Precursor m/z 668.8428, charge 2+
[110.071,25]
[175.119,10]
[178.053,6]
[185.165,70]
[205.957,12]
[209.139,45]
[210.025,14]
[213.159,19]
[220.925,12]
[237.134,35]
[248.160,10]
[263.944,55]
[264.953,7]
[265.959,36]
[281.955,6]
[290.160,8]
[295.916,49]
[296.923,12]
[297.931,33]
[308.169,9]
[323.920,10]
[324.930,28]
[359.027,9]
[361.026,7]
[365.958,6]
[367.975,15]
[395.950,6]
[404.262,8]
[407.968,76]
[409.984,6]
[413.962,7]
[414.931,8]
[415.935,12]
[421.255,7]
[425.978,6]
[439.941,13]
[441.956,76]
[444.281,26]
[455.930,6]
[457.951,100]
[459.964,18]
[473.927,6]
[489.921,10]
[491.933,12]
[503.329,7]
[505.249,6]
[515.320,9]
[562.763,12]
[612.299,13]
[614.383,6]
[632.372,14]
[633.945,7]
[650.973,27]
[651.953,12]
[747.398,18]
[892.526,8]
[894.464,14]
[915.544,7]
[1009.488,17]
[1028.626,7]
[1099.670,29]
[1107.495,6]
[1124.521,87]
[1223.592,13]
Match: IVDDFDEVTKR, very high, 99%
Calculated monoisotopic mass: 1335.6670 Da
Mass error: +3.0 ppm
Share of listed intensity explained: 25%
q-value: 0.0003
Residues whose order the peaks leave open: T9-K10
Explained peaks:
| m/z | ion |
|---|---|
| 1124.52 | y9+ |
| 185.17 | a2+ |
| 213.16 | b2+ |
| 747.40 | y6+ |
| 1009.49 | y8+ |
| 632.37 | y5+ |
| 894.46 | y7+ |
| 1223.59 | y10+ |
| 612.30 | y10++ |
| 562.76 | y9++ |
| 175.12 | y1+ |
| 404.26 | y3+ |
| 503.33 | y4+ |
| 505.25 | y8++ |
| 1107.50 | y9-NH3+ |
Looks chimeric with: HVALTTVVAPVTK/2 at m/z 668.41, with b2+ 237.13, y2+ 248.16, b3+ 308.17, b4+ 421.26, y4+ 444.28, y5+ 515.32, y6+ 614.38, b9+ 892.53, y9+ 915.54, y11+ 1099.67

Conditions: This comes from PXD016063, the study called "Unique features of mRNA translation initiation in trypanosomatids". Species listed for the study: Leishmania tarentolae and Trypanosoma cruzi strain CL Brener. Enzymatic digestion was performed using trypsin. MS used: Q Exactive.